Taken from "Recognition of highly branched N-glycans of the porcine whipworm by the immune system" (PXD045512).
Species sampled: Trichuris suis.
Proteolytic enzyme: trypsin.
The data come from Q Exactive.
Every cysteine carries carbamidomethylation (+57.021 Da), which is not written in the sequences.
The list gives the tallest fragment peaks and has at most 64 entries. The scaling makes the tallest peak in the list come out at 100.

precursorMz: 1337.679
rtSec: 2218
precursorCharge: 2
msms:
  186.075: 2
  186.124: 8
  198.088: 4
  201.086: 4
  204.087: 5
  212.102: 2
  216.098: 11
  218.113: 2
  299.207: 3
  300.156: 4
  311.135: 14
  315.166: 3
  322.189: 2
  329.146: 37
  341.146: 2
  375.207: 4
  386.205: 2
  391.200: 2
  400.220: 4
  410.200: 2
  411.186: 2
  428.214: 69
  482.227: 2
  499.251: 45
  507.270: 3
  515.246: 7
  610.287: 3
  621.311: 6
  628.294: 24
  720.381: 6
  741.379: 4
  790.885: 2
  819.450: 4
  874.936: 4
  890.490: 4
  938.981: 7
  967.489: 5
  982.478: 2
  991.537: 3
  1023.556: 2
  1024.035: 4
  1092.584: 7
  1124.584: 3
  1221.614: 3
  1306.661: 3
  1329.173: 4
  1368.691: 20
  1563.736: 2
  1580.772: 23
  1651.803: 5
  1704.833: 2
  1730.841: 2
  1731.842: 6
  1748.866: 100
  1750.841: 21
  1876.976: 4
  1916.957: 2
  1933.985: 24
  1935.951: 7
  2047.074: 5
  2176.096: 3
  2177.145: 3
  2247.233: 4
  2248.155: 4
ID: (+42.01)-ASQVAEIGKPAPDFETTAVVNNAFR (confidence 0.99)
Modified residues: acetylation on the N-terminus
Elemental formula: C118H184N32O39
Theoretical neutral mass: 2673.3398 Da
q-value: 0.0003
Protein: thioredoxin-dependent peroxiredoxin (M513_03098, A0A085NFM2)
Residues: 2-26
Measured neutral mass: 2673.343 Da
Residues the ladder does not order: A1-S2, P12-D13, N22-A23, F24-R25
Explained peaks:
- y16, 1748.87
- b4, 428.21
- b5, 499.25
- b3, 329.15
- b6, 628.29
- y18, 1933.99
- y14, 1580.77
- y12, 1368.69
- b3-H2O, 311.14
- int(SQ), 216.10
- int(GK), 186.12
- y10, 1092.58
- y17++, 938.98
- y6, 720.38
- y5, 621.31
- y16-NH3, 1731.84
- y18++, 967.49
- y15, 1651.80
- y19, 2047.07
- int(SQ-H2O), 198.09
- a4, 400.22
- b7, 741.38
- y17, 1876.98
- b2, 201.09
- parent-NH3++, 1329.17
- int(VAE), 300.16
- y7, 819.45
- y16++, 874.94
- y8, 890.49
- y19++, 1024.04
- int(IGK), 299.21
- y9, 991.54
- y20, 2176.10
- b13, 1306.66
- y11, 1221.61
- int(SQV), 315.17
- b6-H2O, 610.29
- y4, 507.27
- b4-NH3, 411.19
- y18-NH3, 1916.96
- int(SQVA), 386.21
- b4-H2O, 410.20
- b10, 1023.56
- y14++, 790.89
- y2, 322.19
- b5-NH3, 482.23
- y14-NH3, 1563.74
- y16-H2O, 1730.84